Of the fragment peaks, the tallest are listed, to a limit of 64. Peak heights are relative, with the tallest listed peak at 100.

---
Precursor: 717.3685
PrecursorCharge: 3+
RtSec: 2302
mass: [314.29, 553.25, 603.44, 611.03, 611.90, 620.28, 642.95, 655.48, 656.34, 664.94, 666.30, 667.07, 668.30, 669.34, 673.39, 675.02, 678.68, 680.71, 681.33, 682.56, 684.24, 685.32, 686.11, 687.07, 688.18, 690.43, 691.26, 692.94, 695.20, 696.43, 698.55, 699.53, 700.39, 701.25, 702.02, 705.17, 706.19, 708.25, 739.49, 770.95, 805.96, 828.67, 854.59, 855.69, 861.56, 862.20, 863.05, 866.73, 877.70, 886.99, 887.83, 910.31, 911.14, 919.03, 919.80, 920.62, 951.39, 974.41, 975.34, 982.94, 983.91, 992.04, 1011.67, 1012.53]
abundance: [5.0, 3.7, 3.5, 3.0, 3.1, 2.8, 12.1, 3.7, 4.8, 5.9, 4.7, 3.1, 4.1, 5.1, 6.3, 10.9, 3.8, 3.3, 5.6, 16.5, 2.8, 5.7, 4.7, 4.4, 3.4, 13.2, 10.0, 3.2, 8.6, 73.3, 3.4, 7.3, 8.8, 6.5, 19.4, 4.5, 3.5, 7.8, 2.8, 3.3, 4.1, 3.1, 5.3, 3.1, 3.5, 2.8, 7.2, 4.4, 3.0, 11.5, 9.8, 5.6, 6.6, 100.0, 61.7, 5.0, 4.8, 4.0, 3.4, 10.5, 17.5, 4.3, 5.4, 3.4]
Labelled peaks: 919.03: y(15)^2, 642.95: y(10)^2, 982.94: y(16)^2, 700.39: y(11)^2, 673.39: y(5), 314.29: b(2)
Suggested sequence: [Carbamidomethyl]-KKPLNIDYM[Oxidation]GEDQLREK (15%); else K[Carbamidomethyl]KPLNIDYM[Oxidation]GEDQLREK (15%); else KK[Carbamidomethyl]PLNIDYM[Oxidation]GEDQLREK (5%); else another sequence or form (65%)
Localization is not certain.
Observed mass: 2149.084 Da

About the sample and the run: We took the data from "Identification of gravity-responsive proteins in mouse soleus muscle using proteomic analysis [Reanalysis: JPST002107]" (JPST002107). Sample source (organism): Mus musculus. The sample: strain: C57BL/6J; material: soleus muscle; treatment: hypergravity. The protease here was trypsin. Analysis was carried out on LTQ Orbitrap Elite. The fragment scans are low resolution (about ±0.5 m/z).